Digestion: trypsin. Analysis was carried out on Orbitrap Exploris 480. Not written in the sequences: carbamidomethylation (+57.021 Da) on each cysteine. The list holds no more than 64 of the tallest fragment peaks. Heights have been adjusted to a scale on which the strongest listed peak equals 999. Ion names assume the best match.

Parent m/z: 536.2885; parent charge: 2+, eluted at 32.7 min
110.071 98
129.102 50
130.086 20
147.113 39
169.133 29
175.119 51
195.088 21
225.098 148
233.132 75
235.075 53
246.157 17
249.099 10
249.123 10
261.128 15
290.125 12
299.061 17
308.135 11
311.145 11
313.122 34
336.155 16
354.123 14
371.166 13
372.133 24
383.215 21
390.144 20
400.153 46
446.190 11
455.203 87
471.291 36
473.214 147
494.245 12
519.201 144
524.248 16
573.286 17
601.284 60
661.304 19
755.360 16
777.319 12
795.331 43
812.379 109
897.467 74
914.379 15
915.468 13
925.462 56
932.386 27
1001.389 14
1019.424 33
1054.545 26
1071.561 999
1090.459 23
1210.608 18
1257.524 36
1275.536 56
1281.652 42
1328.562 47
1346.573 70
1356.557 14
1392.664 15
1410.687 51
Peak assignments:
mz,ion
110.071,H immonium
129.102,y1-H2O
130.086,y1-NH3
147.113,y1
471.291,y5
573.286,a5
601.284,b5
755.360,b7
812.379,b8
897.467,a9
915.468,y9
925.462,b9
1071.561,precursor
Candidates:
1. RHSGYPGGLK - secure
Modified residues: none; Elemental formula: C47H74N16O13; Calculated monoisotopic mass: 1070.5621 Da; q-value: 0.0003; Precursor neutral mass: 1070.562 Da